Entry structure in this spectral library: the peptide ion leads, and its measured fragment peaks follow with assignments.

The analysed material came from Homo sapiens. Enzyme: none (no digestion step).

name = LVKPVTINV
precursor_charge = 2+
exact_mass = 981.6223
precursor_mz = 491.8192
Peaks
120.079 [50%] / 129.103 [100%] / 132.102 [13%] / 136.076 [17%] / 185.165 [99%] = a2 /
187.144 [14%] / 191.118 [19%] / 197.127 [16%] / 198.076 [40%] / 213.160 [31%] = b2 /
214.118 [11%] = y2-H2O / 215.103 [67%] = y2-NH3 / 215.139 [14%] / 216.123 [19%] / 225.098 [17%] /
228.135 [28%] / 232.129 [80%] = y2 / 280.165 [19%] = int PVT-H2O / 283.145 [17%] / 298.176 [23%] = int PVT /
325.224 [13%] = int VKP / 371.240 [28%] / 384.735 [24%] / 393.251 [26%] / 408.259 [10%] /
411.261 [17%] = int PVTI / 420.994 [17%] / 425.776 [10%] / 426.275 [14%] = y8-H2O^2+ / 446.954 [17%] /
449.959 [10%] / 456.105 [11%] / 473.123 [12%] / 474.115 [10%] / 511.372 [11%] /
521.346 [20%] / 523.857 [11%] / 524.345 [14%] / 526.290 [15%] / 535.259 [15%] /
537.377 [20%] = b5 / 539.357 [39%] / 617.342 [13%] / 620.413 [32%] = b6-H2O / 636.368 [11%] /
638.426 [68%] = b6 / 641.330 [15%] / 642.375 [10%] = y6 / 653.398 [27%] / 654.386 [43%] /
685.391 [19%] / 733.500 [14%] = b7-H2O / 735.958 [11%] / 737.415 [11%] / 751.507 [41%] = b7 /
752.485 [24%] / 753.455 [20%] = y7-NH3 / 764.410 [46%] / 770.476 [80%] = y7 / 865.547 [23%] = b8 /
866.547 [45%] / 867.537 [20%] / 970.512 [45%] / 1182.586 [59%]
Confidence: 99%